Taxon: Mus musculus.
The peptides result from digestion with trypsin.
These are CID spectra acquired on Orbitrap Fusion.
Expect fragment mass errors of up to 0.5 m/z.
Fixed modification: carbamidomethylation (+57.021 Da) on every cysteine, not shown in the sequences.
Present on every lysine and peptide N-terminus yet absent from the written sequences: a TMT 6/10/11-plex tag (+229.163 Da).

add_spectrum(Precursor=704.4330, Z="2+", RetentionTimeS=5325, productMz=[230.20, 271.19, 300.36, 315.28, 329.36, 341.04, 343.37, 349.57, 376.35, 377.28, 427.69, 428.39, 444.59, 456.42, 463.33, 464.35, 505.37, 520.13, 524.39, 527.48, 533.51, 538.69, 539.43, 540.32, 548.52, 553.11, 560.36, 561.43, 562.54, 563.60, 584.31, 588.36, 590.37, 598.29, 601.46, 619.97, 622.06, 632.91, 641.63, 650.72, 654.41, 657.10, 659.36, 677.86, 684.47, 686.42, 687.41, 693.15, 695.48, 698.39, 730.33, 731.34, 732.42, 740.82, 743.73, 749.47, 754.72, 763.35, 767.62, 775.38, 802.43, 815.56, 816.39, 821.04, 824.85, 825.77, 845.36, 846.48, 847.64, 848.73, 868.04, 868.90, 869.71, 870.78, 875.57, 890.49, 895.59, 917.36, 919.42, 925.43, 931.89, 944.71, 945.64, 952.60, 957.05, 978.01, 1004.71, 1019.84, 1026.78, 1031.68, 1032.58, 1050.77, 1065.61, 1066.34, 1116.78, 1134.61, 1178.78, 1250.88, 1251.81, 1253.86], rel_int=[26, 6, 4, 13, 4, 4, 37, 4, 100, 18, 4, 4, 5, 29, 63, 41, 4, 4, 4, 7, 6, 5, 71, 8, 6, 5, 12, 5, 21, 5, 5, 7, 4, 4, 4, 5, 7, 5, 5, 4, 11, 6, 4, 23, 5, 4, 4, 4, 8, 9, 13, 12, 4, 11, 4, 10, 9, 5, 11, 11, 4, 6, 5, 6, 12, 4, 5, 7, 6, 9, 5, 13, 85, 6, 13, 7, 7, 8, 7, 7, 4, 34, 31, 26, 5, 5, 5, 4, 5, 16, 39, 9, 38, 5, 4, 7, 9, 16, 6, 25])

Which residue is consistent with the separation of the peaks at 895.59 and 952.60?
Gap 57.01: glycine (G), residue mass 57.02.

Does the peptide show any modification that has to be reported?
The answer is no.

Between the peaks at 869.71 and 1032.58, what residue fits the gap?
The separation is 162.87, consistent with tyrosine (Y) at residue mass 163.06.

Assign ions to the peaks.
315.28 → a1+
343.37 → b1+
376.35 → y1+
377.28 → y1+ isotope
428.39 → a2+
456.42 → b2+
539.43 → y2+
540.32 → y2+ isotope
641.63 → b4+
654.41 → y3+
749.47 → y4-H2O+
754.72 → b5+
767.62 → y4+
869.71 → b6+
870.78 → b6+ isotope
895.59 → y5+
952.60 → y6+
1004.71 → a7+
1032.58 → b7+
1065.61 → y7+

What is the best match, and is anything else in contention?
LIGQLDYK, 0.99